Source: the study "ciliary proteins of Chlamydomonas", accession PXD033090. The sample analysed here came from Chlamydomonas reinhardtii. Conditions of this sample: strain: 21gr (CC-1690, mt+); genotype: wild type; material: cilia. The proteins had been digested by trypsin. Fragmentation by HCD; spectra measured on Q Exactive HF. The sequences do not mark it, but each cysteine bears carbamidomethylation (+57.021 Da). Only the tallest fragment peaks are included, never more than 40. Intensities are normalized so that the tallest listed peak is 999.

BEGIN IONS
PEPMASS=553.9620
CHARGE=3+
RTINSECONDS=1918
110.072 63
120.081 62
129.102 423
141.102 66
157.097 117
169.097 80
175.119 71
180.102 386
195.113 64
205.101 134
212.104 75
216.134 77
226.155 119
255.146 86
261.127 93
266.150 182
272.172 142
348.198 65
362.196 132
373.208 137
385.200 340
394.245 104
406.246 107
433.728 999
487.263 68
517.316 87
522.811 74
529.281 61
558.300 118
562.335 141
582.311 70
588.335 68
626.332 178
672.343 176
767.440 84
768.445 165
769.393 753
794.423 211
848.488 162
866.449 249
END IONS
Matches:
1. TMKPPAPAPPNASQPR | 99%
PTMs: none
Molecular formula: C72H118N22O21S
Theoretical neutral mass: 1658.8563 Da
Error: +4.8 ppm
Intensity explained: 64%
Protein: Cilia- and flagella-associated protein 58 central coiled coil domain-containing protein (CHLRE_13g584400v5, A8HUA7)
Location: 843-858
Residues the ladder does not order: T1-A6, S13-Q14
Annotation:
| m/z | ion |
|---|---|
| 433.73 | y8^2+ |
| 769.39 | y7 |
| 385.20 | y7^2+ |
| 866.45 | y8 |
| 794.42 | b8 |
| 266.15 | int. PPA |
| 626.33 | b6 |
| 672.34 | y6 |
| 272.17 | y2 |
| 205.10 | a2 |
| 362.20 | b7^2+ |
| 226.16 | int. KP |
| 558.30 | y5 |
| 394.25 | int. KPPA |
| 255.15 | y2-NH3 |
| 169.10 | int. PA |
| 212.10 | int. PN |
| 175.12 | y1 |
| 487.26 | y4 |
| 141.10 | int. PA-CO |
| 195.11 | int. PP |